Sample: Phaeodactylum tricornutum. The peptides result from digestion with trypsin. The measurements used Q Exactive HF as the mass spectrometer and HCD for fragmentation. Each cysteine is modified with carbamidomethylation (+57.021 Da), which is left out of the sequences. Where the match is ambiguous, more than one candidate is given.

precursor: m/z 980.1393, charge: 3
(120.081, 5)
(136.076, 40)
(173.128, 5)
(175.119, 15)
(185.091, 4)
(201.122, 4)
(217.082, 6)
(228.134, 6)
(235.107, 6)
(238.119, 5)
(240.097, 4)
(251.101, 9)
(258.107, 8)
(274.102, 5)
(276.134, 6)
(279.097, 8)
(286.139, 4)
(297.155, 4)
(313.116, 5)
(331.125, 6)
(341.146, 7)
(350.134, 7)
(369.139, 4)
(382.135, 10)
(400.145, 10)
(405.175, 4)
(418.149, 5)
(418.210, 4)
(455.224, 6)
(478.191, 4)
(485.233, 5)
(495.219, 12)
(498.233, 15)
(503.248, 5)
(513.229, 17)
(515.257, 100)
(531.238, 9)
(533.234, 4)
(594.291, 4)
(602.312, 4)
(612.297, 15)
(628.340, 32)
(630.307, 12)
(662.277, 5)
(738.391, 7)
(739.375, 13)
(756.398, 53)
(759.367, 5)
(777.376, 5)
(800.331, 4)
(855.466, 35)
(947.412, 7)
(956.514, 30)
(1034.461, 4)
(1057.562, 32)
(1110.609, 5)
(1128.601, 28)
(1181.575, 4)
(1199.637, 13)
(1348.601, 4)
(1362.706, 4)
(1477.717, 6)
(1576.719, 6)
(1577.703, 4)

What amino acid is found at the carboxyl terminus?
R, that is, arginine.

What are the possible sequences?
SEGGSIVFQEQEGIDYAATTVQLPGGER
Estimated confidence: 99%

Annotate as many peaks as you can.
  120.081 Imm-F
  136.076 Imm-Y
  173.128 internal-SI-28
  175.119 y1
  201.122 internal-SI
  217.082 b2
  228.134 internal-VQ
  235.107 internal-YA
  240.097 internal-QE-18
  251.101 internal-DY-28
  258.107 internal-QE
  274.102 b3
  276.134 internal-FQ
  279.097 internal-DY
  286.139 internal-GID
  313.116 b4-18
  331.125 b4
  341.146 internal-PGGE
  350.134 internal-DYA
  400.145 b5-18
  405.175 internal-FQE
  498.233 y5-17
  503.248 a6
  513.229 b6-18
  515.257 y5
  531.238 b6
  533.234 internal-FQEQ
  602.312 a7
  612.297 b7-18
  628.340 y6
  630.307 b7
  738.391 y7-18
  756.398 y7
  759.367 b8-18
  777.376 b8
  855.466 y8
  956.514 y9
  1057.562 y10
  1128.601 y11
  1199.637 y12
  1348.601 b13
  1362.706 y13
  1477.717 y14
  1576.719 b15

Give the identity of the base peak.
m/z 515.257: y5, the last 5 residues (PGGER), charge 1+.